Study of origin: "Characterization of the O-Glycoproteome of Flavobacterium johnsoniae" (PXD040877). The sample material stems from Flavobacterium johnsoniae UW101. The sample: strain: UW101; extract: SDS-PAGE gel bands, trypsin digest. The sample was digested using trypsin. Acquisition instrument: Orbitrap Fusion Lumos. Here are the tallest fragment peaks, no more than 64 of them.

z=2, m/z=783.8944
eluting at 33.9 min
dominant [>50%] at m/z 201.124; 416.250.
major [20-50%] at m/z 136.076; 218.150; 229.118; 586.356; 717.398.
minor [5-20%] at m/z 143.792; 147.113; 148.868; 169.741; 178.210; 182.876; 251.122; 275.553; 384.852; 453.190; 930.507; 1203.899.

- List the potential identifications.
  VEGSYTNVMGLPTAK (firm, 99%)

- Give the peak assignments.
  416.250 is y4 | 201.124 is a2 | 717.398 is y7 | 229.118 is b2 | 586.356 is y6 | 136.076 is imm. Y | 218.150 is y2 | 147.113 is y1 | 930.507 is y9

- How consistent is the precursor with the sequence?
  The computed m/z is 783.8952; the error is therefore -1.1 ppm.

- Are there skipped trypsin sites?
  No missed sites.